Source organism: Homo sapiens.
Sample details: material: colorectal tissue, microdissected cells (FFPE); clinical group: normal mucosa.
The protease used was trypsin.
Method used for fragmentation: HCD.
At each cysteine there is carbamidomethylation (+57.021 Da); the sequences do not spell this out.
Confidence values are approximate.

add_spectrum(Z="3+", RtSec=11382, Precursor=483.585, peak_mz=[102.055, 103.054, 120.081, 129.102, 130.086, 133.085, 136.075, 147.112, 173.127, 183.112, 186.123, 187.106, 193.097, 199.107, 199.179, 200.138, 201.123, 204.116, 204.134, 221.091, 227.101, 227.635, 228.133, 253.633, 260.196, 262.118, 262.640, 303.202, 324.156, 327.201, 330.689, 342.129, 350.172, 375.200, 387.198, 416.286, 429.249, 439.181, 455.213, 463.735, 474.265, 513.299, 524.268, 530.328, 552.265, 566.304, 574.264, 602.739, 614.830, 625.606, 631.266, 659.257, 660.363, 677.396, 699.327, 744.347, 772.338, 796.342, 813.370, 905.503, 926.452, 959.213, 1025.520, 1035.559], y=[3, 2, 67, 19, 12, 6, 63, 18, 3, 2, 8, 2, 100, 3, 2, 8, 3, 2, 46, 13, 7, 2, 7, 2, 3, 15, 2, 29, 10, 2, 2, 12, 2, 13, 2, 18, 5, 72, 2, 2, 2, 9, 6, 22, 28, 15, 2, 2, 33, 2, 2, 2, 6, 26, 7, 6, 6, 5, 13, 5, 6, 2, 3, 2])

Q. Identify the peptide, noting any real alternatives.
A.
- GYPPEDIFNLVGK (very high, 99%)

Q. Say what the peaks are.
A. y1 at 147.112, y2 at 204.134, y3 at 303.202, y4 at 416.286, y5 at 530.328, y6 at 677.396, y8 at 905.503, y10 2+ at 566.304, y11 2+ at 614.830, b2 at 221.091, y1-H2O at 129.102, y1-NH3 at 130.086, y2-H2O at 186.123, y2-NH3 at 187.106, y5-NH3 at 513.299, y6-NH3 at 660.363, y6-NH3 2+ at 330.689, a2 at 193.097, internal PE-CO at 199.107, internal NL-CO at 200.138, internal PE at 227.101, internal NL at 228.133, internal FN at 262.118, internal PPE at 324.156, internal NLV at 327.201, internal PED at 342.129, internal IFN at 375.200, internal PPED at 439.181, internal PEDI at 455.213, internal FNLV at 474.265, internal PPEDI at 552.265, E immonium at 102.055, F immonium at 120.081, Y immonium at 136.075

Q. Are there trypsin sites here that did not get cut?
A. None present.